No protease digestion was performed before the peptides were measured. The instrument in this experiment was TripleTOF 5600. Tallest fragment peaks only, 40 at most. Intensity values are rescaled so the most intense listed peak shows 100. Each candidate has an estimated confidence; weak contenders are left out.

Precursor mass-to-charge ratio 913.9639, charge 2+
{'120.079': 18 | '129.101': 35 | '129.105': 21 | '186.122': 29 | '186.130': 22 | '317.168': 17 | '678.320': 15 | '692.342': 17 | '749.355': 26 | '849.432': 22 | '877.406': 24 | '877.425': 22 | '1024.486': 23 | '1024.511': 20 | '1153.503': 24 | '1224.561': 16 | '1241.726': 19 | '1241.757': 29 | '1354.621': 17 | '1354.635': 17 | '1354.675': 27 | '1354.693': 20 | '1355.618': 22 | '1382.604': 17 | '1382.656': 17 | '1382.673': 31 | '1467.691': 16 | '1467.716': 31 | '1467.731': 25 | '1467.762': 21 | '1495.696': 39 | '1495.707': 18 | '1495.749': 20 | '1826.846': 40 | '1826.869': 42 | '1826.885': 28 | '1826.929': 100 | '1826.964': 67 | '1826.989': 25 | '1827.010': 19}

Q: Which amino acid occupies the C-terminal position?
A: Glutamine (Q)

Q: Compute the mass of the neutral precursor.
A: 1825.913 Da, found by subtracting 1.00728 from the m/z and multiplying the difference by 2.

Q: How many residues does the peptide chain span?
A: Length: 17 residues.

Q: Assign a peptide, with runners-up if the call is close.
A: SGRDYVAQFEASALGKQ
Certainty: 99%

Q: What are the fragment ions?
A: 120.079 -> Imm-F; 678.320 -> b(6); 749.355 -> b(7); 849.432 -> a(8); 877.425 -> b(8); 1024.486 -> b(9); 1153.503 -> b(10); 1224.561 -> b(11); 1354.635 -> a(13); 1355.618 -> a(13) M+1; 1382.656 -> b(13); 1467.716 -> a(14); 1495.707 -> b(14); 1826.885 -> p

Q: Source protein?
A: Apolipoprotein A-I (APOA1, P15497, Bos taurus), residues 48 to 64.

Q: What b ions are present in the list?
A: b6, b7, b8, b9, b10, b11, b13 and b14.

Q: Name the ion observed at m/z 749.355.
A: The peak at m/z 749.355 is the ion b(7), which here means the first 7 residues (SGRDYVA), charge 1+.

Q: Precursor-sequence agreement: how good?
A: Calculated m/z: 913.9552; error: +9.5 ppm.